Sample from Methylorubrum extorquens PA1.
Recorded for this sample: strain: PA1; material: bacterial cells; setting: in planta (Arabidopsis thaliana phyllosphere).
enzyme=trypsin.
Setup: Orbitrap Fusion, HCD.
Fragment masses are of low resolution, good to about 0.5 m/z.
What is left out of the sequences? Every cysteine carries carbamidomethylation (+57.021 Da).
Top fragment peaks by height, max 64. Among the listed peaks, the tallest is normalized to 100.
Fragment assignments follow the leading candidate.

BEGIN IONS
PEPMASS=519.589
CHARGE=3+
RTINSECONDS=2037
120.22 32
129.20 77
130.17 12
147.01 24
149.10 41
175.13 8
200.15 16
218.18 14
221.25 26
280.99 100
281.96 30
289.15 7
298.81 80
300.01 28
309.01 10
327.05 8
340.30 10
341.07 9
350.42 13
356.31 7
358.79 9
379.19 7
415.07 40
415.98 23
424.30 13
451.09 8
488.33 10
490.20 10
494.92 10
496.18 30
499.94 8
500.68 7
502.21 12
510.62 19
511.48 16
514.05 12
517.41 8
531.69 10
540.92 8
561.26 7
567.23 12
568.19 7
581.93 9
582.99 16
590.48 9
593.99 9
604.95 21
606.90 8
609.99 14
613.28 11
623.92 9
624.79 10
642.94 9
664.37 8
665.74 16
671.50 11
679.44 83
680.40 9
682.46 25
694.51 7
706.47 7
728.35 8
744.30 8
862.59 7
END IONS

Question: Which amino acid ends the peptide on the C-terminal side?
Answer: K = lysine.

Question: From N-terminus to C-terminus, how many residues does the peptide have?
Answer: A total of 13 residues.

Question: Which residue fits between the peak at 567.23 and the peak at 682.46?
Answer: Taking the difference yields 115.23, in agreement with aspartate (D), residue mass 115.03.

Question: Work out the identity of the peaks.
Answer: 147.01 y1, 218.18 y2, 175.13 y3++, 496.18 y4, 567.23 y5, 682.46 y6, 679.44 y11++, 200.15 b2, 728.35 b6, 604.95 b10++, 129.20 y1-H2O, 664.37 y6-H2O, 415.07 y7++ or y10+++, 120.22 immonium F

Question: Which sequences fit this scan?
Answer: AKDREQFDAFMAK
Posterior probability: 99%
Runners-up: -

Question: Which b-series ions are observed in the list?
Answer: b2, b6 and b10.

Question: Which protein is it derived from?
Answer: DUF2852 domain-containing protein (TK0001_3089, A0A2N9AQQ3), residues 166 to 178; it is shared, with other genes numbering 2.

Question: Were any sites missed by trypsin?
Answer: 2, namely after K2 and R4.

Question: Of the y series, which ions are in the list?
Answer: y1, y2, y3, y4, y5, y6 and y11.